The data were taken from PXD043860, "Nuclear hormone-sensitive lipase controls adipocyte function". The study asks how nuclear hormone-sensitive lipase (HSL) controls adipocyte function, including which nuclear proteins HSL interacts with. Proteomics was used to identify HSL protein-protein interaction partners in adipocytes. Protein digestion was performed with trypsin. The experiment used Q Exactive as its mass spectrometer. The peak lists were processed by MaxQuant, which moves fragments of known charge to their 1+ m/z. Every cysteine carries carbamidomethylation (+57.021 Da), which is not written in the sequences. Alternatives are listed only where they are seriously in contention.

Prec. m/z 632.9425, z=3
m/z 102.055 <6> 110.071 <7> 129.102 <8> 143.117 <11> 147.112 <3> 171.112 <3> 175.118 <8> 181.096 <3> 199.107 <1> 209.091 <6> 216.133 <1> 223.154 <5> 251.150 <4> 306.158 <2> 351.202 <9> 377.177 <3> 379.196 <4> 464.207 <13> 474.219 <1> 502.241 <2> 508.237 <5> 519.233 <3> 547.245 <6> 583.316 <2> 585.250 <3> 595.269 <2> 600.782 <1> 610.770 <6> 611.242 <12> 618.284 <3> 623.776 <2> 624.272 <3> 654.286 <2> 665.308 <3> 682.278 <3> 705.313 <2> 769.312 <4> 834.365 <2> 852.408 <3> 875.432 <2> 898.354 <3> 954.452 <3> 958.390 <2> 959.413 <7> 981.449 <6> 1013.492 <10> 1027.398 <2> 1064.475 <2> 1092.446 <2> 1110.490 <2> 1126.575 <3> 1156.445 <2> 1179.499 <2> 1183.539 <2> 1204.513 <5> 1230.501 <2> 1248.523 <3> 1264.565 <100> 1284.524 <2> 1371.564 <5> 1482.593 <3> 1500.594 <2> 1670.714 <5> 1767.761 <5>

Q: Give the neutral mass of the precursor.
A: 1895.806 Da, obtained as 3 × (m/z − 1.00728).

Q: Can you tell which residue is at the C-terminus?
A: Arginine, R.

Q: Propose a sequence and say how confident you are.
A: EPGLESKEEESAM[+15.9949]SSDR
Probability correct: 0.99

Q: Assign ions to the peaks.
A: 102.055 a1, 175.118 y1, 199.107 a2, 209.091 b2-H2O, 377.177 y3, 379.196 b4-H2O, 464.207 y4, 474.219 int(ESKE), 508.237 b5-H2O, 547.245 y5-CH4SO, 595.269 b6-H2O, 611.242 y5, 618.284 y6-CH4SO, 682.278 y6, 705.313 y7-CH4SO, 769.312 y7, 852.408 b8-H2O, 898.354 y8, 981.449 b9-H2O, 1027.398 y9, 1092.446 y10-CH4SO, 1110.490 b10-H2O, 1156.445 y10, 1284.524 y11, 1371.564 y12, 1482.593 y13-H2O, 1500.594 y13, 1670.714 y15, 1767.761 y16

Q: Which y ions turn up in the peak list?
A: y1, y3, y4, y5, y6, y7, y8, y9, y10, y11, y12, y13, y15 and y16.